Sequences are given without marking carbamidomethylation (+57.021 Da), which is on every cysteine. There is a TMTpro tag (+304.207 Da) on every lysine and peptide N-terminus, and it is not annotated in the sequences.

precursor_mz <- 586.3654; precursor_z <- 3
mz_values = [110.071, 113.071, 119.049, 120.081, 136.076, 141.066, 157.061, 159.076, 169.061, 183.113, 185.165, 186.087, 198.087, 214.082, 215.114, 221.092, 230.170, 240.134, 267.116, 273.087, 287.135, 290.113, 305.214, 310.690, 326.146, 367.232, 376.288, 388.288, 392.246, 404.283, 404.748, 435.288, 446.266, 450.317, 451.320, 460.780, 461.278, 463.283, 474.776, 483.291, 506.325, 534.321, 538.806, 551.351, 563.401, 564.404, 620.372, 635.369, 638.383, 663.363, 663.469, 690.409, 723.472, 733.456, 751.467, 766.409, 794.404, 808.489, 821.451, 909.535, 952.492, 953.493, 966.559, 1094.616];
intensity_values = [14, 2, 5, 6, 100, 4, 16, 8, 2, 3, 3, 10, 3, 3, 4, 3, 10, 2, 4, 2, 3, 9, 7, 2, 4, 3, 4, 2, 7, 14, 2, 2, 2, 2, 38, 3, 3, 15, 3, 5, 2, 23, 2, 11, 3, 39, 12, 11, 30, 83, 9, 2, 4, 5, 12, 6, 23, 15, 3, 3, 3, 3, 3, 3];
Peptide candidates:
* VFSLGTGQVIK (99%)
Mods: only the fixed ones
Chemical formula: C69[13C]14H139N15[15N]4O21
Precursor mass error: -0.0 ppm
Protein's organism: Homo sapiens
Residues the ladder does not order: none
Matched peaks: Imm-F (120.081), int TGQ (287.135), whole tag (305.214), a1 (376.288), b1 (404.283), y1 (451.320), b2 (551.351), y2 (564.404), b3-H2O (620.372), b3 (638.383), y3 (663.469), a4 (723.472), b4-H2O (733.456), b4 (751.467), b5 (808.489), b6 (909.535), b7 (966.559), b8 (1094.616)

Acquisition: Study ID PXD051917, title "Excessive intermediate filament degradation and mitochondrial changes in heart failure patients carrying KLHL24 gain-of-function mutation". Origin (species): Homo sapiens. The study asks how a gain-of-function mutation in the ubiquitin ligase adaptor KLHL24 causes heart failure. It compares patient-derived induced pluripotent stem cell cardiomyocytes carrying the mutation with gene-repaired isogenic controls by TMT proteomics, and patient left ventricle tissue with control tissue by label-free proteomics. Proteins were subjected to digestion with trypsin. Note that the data were acquired on Orbitrap Exploris 480 with HCD fragmentation.